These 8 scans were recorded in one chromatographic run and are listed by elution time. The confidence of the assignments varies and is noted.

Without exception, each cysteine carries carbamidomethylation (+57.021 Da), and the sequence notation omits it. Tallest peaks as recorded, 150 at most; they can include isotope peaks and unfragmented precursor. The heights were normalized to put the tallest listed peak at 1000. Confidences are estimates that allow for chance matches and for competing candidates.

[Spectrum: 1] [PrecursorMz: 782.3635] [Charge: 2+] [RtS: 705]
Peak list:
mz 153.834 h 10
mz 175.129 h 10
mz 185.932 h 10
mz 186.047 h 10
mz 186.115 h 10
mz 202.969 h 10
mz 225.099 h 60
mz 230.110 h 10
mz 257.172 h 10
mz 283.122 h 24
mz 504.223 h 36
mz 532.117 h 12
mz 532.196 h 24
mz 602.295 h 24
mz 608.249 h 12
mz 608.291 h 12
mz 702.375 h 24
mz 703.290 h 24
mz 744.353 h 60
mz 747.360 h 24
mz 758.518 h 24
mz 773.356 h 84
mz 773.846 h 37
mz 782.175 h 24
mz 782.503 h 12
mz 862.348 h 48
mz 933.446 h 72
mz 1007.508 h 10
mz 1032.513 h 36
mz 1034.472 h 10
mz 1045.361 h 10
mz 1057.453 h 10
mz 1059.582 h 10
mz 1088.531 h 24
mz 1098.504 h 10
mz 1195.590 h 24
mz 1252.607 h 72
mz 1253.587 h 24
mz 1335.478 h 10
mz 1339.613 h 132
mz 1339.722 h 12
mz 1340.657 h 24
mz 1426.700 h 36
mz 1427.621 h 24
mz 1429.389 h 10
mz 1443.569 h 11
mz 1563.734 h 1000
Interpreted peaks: y(6) at 702.375 | y(8) +CA at 933.446 | y(9) +V at 1032.513 | y(10) +Y at 1195.590 | y(11) +G at 1252.607 | y(12) +S at 1339.613 | b(2) +HS at 225.099 | b(8) at 862.348 | prec-H2O++ at 773.356 | prec-NH3++ at 773.846
Rank 1: HSSGYVCAPLSTER, probability 0.90
Theoretical neutral mass: 1562.7147 Da; Backbone bonds with an ion: 6 of 13

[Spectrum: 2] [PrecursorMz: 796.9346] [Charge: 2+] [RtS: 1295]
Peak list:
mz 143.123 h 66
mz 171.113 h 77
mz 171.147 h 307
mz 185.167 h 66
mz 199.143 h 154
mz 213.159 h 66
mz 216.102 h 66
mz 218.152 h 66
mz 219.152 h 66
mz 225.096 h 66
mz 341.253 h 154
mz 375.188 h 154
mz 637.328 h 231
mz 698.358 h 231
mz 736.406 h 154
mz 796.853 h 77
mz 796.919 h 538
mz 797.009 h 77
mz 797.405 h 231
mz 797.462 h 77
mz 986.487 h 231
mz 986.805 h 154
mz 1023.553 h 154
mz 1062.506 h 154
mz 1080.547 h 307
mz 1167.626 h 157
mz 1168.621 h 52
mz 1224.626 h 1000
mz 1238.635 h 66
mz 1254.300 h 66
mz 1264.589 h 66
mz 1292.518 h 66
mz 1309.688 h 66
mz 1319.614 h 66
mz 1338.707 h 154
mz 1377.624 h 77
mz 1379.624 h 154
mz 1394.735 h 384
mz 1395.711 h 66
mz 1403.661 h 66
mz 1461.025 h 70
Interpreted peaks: y(5) at 637.328 | y(6) +V at 736.406 | y(9) +STV at 1023.553 | y(11) +SG at 1167.626 | y(12) +G at 1224.626 | y(14) +GI at 1394.735 | b(2) +VV at 199.143 | a(2) at 171.147 | int. GI at 171.113 | y(11) iso1 at 1168.621
Rank 1: VVGIGSGSTVVYVAER, probability 0.90
Theoretical neutral mass: 1591.8570 Da; Backbone bonds with an ion: 6 of 15

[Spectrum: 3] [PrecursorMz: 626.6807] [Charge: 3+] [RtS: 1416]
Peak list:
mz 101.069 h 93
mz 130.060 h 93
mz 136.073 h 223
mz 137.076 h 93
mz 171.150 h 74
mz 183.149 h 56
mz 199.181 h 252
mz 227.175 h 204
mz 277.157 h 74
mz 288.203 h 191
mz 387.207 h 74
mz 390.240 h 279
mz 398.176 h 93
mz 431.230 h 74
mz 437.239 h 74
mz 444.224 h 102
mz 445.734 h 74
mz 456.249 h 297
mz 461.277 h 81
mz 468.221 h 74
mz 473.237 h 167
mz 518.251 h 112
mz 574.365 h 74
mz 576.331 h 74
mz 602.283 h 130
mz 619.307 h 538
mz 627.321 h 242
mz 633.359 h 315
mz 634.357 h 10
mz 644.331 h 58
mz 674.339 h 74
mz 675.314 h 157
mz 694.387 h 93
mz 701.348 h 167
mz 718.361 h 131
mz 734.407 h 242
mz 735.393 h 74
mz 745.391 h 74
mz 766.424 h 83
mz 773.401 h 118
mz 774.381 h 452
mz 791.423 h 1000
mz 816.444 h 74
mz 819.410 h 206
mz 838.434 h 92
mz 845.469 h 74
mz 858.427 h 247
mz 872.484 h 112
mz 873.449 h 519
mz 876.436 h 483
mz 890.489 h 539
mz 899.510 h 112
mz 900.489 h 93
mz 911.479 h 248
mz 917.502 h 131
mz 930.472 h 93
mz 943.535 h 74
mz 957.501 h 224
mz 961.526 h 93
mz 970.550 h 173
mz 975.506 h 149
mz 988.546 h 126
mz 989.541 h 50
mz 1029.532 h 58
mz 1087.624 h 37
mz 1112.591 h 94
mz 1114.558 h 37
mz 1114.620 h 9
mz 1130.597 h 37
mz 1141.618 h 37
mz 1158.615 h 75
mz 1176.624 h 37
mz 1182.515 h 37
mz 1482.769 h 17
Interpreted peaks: y(5) at 576.331 | y(6) +G at 633.359 | y(7) +T at 734.407 | y(8) +G at 791.423 | y(9) +V at 890.489 | y(10) +A at 961.526 | y(13) +GGT at 1176.624 | b(2) +LL at 227.175 | b(3) +Y at 390.240 | b(5) +LA at 574.365 | b(9) at 917.502 | b(10) +A at 988.546 | b(11) +V at 1087.624 | y(8)-H2O at 773.401 | y(8)-H2O++ at 387.207 | y(9)-H2O at 872.484 | y(9)-NH3++ at 437.239 | y(10)-H2O at 943.535 | y(13)-H2O at 1158.615 | y(14)-NH3++ at 644.331 | b(9)-H2O at 899.510 | b(9)-NH3 at 900.489 | b(10)-H2O at 970.550 | a(2) at 199.181 | int. LYLA at 461.277 | immonium Y at 136.073 | y(6) iso1 at 634.357 | b(10) iso1 at 989.541
Rank 1: LLYLAQGGTAVGTGLNTTK, probability 0.99
Theoretical neutral mass: 1877.0258 Da; Backbone bonds with an ion: 10 of 18

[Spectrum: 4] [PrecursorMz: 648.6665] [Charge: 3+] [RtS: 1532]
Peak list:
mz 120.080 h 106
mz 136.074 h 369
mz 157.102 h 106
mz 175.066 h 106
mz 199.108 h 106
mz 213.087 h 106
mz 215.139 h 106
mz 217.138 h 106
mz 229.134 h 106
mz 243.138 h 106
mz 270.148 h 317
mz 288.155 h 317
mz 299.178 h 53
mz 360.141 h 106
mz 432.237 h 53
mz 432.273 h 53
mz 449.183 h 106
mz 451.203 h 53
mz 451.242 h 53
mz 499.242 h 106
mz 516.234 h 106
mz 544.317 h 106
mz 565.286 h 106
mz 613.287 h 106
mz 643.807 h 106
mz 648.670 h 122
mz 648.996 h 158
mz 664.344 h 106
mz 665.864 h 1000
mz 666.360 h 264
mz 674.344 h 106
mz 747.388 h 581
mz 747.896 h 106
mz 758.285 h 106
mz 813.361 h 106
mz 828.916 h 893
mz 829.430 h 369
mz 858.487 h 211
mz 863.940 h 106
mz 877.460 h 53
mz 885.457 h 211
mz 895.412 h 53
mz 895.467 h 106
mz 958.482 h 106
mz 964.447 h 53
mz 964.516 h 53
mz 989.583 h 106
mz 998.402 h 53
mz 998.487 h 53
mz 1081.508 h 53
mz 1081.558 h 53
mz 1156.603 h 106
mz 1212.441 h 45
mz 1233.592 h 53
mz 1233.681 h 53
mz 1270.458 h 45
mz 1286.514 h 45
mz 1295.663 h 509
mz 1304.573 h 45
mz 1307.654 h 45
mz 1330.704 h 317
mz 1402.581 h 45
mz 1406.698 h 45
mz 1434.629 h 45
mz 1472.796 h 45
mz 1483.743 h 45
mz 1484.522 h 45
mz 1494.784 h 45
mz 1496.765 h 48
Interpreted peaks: y(7) at 858.487 | y(10) +DFI at 1233.681 | y(11) +P at 1330.704 | y(11)++ at 665.864 | y(12)++ +Y at 747.388 | y(13)++ +Y at 828.916 | b(3) +SSI at 288.155 | b(15)++ at 885.457 | b(3)-H2O at 270.148 | prec+++ at 648.670 | int. PD at 213.087 | immonium F at 120.080 | immonium Y at 136.074 | y(11)++ iso1 at 666.360 | y(12)++ iso1 at 747.896
Rank 1: SSIYYPDFIALNQKER, probability 0.90
Theoretical neutral mass: 1942.9789 Da; Backbone bonds with an ion: 6 of 15

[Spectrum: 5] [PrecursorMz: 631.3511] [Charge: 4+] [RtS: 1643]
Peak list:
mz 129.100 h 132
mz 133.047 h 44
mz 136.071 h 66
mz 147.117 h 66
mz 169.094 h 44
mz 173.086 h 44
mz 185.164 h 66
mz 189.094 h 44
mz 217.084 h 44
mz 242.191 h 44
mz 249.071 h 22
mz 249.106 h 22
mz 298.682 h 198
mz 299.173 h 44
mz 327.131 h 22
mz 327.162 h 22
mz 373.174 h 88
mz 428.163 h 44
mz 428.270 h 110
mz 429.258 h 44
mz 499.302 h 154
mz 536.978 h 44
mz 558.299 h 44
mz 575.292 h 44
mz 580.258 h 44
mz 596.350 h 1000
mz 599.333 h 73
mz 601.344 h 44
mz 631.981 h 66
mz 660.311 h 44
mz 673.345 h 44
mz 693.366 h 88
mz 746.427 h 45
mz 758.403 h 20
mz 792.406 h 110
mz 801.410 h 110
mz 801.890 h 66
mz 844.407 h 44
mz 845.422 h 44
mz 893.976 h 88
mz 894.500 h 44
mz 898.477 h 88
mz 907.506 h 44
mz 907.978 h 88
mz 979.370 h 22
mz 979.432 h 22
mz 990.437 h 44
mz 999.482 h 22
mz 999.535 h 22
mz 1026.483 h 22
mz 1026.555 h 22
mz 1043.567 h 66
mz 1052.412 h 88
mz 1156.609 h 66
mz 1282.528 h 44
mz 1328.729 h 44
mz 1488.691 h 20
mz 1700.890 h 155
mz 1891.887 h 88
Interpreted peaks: y(4) at 428.270 | y(5) +A at 499.302 | y(6) +P at 596.350 | y(6)++ at 298.682 | b(3) +EDK at 373.174 | b(8) at 844.407 | b(15)++ at 801.410 | b(16) +V at 1700.890 | b(15)-H2O++ at 792.406 | b(17)-H2O++ at 898.477 | a(2) at 217.084
Rank 1: EDKTALADSLKNSDLVIIPAGVPR, probability 0.90
Theoretical neutral mass: 2521.3752 Da; Backbone bonds with an ion: 7 of 23

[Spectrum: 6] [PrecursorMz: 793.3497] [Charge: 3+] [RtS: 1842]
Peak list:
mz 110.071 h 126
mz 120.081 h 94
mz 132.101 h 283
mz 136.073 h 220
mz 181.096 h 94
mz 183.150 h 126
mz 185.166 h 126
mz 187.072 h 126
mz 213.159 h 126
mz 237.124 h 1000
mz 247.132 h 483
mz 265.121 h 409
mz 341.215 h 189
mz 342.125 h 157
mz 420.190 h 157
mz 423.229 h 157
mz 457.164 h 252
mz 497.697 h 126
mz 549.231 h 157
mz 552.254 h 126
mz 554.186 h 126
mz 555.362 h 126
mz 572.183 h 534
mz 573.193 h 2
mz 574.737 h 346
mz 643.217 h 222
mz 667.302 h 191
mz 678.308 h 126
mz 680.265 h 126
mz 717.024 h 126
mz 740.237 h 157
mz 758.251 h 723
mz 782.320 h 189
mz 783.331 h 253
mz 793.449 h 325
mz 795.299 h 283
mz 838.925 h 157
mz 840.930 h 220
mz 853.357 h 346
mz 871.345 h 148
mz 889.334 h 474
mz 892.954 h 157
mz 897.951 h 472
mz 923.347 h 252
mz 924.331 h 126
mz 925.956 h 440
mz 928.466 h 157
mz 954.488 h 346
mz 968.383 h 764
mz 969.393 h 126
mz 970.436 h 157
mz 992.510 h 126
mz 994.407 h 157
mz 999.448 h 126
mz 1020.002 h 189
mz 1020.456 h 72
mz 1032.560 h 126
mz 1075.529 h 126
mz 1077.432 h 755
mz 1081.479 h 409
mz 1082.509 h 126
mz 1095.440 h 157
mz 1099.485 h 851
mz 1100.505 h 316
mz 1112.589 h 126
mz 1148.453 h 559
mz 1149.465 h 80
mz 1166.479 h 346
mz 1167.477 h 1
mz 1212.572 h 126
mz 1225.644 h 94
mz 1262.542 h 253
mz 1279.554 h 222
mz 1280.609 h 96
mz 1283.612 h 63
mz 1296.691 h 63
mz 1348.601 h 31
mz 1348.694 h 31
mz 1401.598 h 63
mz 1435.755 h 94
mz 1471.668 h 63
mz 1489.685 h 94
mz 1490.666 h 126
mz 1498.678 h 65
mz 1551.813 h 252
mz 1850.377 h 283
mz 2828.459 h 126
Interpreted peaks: y(1) +L at 132.101 | y(2) +D at 247.132 | y(8) at 889.334 | y(10) +PL at 1099.485 | y(11) +L at 1212.572 | y(12) +A at 1283.612 | b(3) +YQQ at 420.190 | b(4) +E at 549.231 | b(5) +M at 680.265 | b(6) +D at 795.299 | b(7) +Q at 923.347 | b(8) +A at 994.407 | b(9) +T at 1095.440 | b(10) +A at 1166.479 | b(11) +L at 1279.554 | b(13) +PL at 1489.685 | y(8)-H2O at 871.345 | y(10)-H2O at 1081.479 | b(9)-H2O at 1077.432 | b(10)-H2O at 1148.453 | b(11)-NH3 at 1262.542 | b(13)-H2O at 1471.668 | int. PDEDD at 572.183 | int. PDEDDA at 643.217 | immonium Y at 136.073 | b(10)-H2O iso1 at 1149.465 | b(10) iso1 at 1167.477
Rank 1: YQQEMDQATALPLPDEDDADL, probability 0.99
Theoretical neutral mass: 2377.0268 Da; Backbone bonds with an ion: 12 of 20

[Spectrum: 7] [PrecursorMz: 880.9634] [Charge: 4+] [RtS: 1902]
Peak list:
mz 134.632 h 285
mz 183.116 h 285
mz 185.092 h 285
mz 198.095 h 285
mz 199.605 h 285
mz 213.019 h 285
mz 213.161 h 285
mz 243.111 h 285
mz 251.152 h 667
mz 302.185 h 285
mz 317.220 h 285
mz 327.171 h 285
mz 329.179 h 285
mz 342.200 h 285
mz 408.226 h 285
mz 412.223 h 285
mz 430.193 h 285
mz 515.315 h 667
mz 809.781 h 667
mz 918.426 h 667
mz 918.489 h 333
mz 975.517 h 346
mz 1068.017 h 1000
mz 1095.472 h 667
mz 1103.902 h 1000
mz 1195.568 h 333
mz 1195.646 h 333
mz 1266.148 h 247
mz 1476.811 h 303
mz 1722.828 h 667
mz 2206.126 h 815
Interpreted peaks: y(3) +IGK at 317.220 | y(5) +PT at 515.315 | y(15) at 1722.828 | y(19)++ at 1068.017 | y(20) +A at 2206.126 | b(2) +VL at 213.161 | b(3) +E at 342.200
Rank 1: VLETNLIHAPQVADAILGNQMFSHYDKPTIGK, probability 0.60

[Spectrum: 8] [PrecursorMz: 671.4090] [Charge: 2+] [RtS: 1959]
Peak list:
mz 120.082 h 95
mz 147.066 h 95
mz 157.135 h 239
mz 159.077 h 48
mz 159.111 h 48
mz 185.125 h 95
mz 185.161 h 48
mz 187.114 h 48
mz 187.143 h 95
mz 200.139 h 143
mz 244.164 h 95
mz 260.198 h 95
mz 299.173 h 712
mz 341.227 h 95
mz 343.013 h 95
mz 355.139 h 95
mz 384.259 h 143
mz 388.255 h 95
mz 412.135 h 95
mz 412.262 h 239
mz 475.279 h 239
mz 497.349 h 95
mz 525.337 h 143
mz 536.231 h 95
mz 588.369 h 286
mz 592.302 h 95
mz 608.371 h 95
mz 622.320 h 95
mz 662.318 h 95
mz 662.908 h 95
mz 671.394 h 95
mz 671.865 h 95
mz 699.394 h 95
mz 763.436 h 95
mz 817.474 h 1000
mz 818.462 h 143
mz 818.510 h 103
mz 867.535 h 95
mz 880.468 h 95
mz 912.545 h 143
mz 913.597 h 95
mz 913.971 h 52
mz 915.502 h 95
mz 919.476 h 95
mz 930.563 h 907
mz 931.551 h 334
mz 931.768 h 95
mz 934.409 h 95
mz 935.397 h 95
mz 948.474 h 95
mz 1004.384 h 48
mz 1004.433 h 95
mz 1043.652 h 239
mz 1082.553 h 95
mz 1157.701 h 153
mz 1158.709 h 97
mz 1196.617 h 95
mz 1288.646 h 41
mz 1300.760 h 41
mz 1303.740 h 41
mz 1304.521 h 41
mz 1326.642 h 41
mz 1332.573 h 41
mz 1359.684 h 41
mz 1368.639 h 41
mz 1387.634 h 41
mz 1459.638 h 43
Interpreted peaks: y(2) +LK at 260.198 | y(3) +Q at 388.255 | y(4) +S at 475.279 | y(5) +L at 588.369 | y(7) +TQ at 817.474 | y(8) +I at 930.563 | y(9) +I at 1043.652 | y(10) +N at 1157.701 | b(3) +ALN at 299.173 | b(4) +I at 412.262 | b(5) +I at 525.337 | b(8) +TQL at 867.535 | y(6)-NH3 at 699.394 | y(8)-H2O at 912.545 | b(6)-H2O at 608.371 | a(2) at 157.135 | a(4) at 384.259 | a(5) at 497.349 | prec-NH3++ at 662.908 | y(10) iso1 at 1158.709
Rank 1: ALNIITQLSQLK, probability 0.99
Theoretical neutral mass: 1340.8028 Da; Backbone bonds with an ion: 8 of 11

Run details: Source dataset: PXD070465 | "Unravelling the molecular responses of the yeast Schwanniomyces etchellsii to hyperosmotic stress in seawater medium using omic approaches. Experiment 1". Recorded for this sample: organism: Schwanniomyces etchellsii; strain: CECT 11406; material: yeast cells. The peptides result from digestion with trypsin. MS/MS acquired on TripleTOF 6600+.